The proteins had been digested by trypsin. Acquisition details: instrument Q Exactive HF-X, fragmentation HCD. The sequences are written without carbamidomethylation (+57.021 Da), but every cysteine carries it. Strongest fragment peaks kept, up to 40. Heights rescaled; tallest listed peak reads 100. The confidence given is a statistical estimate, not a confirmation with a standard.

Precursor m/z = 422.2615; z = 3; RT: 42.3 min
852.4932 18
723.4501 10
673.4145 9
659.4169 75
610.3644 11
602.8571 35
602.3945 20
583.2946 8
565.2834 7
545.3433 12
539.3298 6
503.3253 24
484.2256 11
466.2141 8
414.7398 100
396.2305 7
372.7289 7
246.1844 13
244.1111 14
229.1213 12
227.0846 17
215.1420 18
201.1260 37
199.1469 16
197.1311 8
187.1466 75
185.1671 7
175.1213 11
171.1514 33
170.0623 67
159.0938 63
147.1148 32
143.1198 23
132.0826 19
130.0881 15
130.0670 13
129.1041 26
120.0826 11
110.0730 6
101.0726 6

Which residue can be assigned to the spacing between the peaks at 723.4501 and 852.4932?
For a gap of 129.0431, the match is glutamate (E), with residue mass 129.0426.

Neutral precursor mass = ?
Mass (neutral) 1263.763 Da, computed as (m/z − 1.00728) × 3.

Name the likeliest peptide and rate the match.
TIVVEIATYKK (confidence 99%)

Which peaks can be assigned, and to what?
y(1) (147.1148) | y(4) (539.3298) | y(5) (610.3644) | y(6) (723.4501) | y(7) (852.4932) | b(2) (215.1420) | y(1)-H2O (129.1041) | y(1)-NH3 (130.0881) | b(2)-H2O (197.1311) | a(2) (187.1466)

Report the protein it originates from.
Small ribosomal subunit protein uS17 (rpsQ, A0A2R7ZTT8, Carnobacterium divergens), residues 23 to 33 (not unique: other genes encoding it, 1).

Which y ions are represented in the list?
y1, y4, y5, y6 and y7.

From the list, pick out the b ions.
b2.